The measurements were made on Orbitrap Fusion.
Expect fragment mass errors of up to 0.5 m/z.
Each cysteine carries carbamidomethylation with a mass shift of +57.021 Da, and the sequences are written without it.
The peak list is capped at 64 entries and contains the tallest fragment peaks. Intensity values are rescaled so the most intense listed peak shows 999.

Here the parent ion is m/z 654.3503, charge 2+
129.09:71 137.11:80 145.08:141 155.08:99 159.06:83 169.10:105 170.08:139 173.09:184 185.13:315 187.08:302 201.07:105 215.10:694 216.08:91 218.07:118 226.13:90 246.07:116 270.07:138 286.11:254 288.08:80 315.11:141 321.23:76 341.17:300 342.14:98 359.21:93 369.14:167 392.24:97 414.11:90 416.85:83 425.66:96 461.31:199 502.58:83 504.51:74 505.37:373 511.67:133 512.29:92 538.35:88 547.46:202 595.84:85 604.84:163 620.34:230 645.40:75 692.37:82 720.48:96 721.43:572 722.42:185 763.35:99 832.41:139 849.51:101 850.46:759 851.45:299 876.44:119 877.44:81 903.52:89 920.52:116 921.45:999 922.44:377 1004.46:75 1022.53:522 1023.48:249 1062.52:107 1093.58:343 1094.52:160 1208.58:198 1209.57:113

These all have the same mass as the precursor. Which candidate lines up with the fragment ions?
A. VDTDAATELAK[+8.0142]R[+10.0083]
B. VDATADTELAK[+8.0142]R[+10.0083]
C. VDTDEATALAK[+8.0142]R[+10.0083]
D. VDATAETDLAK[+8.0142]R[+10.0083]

D

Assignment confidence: very high
Assigned peaks:
m/z 185.13: y(1)
m/z 321.23: y(2)
m/z 392.24: y(3)
m/z 505.37: y(4)
m/z 620.34: y(5)
m/z 721.43: y(6)
m/z 850.46: y(7)
m/z 425.66: y(7)^2
m/z 921.45: y(8)
m/z 461.31: y(8)^2
m/z 1022.53: y(9)
m/z 511.67: y(9)^2
m/z 1093.58: y(10)
m/z 547.46: y(10)^2
m/z 1208.58: y(11)
m/z 604.84: y(11)^2
m/z 215.10: b(2)
m/z 286.11: b(3)
m/z 832.41: y(7)-18
m/z 903.52: y(8)-18
m/z 1004.46: y(9)-18
m/z 369.14: b(4)-18
m/z 187.08: a(2)
m/z 359.21: a(4)
m/z 645.40: parent-18^2
m/z 722.42: y(6)+i
m/z 851.45: y(7)+i
m/z 922.44: y(8)+i
m/z 1023.48: y(9)+i
m/z 1094.52: y(10)+i
m/z 1209.57: y(11)+i